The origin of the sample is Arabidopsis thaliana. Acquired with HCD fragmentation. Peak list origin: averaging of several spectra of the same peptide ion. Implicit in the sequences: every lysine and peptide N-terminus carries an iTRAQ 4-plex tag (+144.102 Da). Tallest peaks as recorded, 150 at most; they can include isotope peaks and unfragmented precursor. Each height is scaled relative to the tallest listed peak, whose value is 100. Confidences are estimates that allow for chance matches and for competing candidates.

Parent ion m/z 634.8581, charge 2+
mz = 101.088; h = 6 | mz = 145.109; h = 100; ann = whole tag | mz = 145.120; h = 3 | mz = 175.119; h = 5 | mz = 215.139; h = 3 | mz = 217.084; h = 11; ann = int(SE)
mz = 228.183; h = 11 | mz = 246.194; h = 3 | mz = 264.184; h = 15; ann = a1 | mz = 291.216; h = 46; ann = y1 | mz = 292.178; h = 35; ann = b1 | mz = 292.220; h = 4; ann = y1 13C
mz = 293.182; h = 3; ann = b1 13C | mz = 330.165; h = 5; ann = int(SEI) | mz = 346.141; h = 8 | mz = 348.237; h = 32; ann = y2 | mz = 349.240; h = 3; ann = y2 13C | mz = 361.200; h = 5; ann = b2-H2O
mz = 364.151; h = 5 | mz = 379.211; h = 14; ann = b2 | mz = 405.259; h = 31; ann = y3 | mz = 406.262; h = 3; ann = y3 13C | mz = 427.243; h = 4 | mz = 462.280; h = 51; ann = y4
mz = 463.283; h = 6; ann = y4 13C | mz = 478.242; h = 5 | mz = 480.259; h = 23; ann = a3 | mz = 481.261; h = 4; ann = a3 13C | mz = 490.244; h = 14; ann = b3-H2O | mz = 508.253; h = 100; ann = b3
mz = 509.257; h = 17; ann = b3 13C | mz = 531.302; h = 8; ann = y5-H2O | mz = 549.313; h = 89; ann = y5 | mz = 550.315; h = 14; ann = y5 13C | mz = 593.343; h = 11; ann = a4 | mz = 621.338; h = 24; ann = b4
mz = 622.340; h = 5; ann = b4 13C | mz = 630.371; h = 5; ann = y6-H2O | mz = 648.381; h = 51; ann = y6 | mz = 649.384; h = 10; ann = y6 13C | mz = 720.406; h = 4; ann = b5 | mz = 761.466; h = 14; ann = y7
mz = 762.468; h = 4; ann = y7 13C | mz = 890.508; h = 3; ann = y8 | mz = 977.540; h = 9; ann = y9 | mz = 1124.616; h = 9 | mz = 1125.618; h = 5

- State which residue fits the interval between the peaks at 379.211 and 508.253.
  The gap is 129.042, which matches glutamate (E), residue mass 129.043.

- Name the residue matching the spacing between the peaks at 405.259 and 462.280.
  The match is glycine (G): gap 57.021, residue mass 57.021.

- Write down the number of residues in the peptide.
  The peptide is 10 residues long.

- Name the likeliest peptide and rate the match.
  FSEIVSGGGK
Estimated probability: 0.99